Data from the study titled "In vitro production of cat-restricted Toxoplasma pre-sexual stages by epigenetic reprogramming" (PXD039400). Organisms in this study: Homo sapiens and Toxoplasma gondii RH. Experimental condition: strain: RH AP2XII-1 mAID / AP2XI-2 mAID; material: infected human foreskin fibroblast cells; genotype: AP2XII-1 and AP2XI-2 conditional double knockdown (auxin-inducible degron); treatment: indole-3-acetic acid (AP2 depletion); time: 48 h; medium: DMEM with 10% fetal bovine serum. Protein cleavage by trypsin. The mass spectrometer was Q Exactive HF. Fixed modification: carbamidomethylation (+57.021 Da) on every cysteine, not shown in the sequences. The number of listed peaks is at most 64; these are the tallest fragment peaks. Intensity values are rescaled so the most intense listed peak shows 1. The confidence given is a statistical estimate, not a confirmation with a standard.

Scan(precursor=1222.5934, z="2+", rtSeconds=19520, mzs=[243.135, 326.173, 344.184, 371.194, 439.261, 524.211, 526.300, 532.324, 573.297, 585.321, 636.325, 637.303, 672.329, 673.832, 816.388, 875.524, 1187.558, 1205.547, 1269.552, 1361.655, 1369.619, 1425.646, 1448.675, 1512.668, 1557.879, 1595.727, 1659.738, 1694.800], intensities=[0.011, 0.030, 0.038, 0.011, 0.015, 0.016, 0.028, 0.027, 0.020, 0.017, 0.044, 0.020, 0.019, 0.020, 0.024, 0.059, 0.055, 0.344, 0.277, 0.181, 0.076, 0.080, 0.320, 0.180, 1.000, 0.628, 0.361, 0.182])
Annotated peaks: [(524.21, "y4"), (637.30, "y5"), (1269.55, "y11"), (1425.65, "y13"), (1512.67, "y14"), (1659.74, "y15"), (243.14, "b2"), (344.18, "b3"), (585.32, "b5"), (573.30, "y5-CH4SO"), (816.39, "y7-CH4SO"), (1205.55, "y11-CH4SO"), (1448.68, "y14-CH4SO"), (326.17, "b3-H2O"), (439.26, "b4-H2O")]
Proposed peptides:
* LETLQTVFSGVGNAFNELM[Oxidation]SDR [90%]
Mods: oxidation on M19
Mass error: +1.4 ppm
Intensity explained: 43%
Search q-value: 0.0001
From protein: ATPase, AAA family domain-containing protein (BN1205_062690, B6KM09)
Protein positions: 220-241
Stretches of unproven order: L1-E2, L4-Q5, T6-V7, G10-V11, G12-E17, M19-R22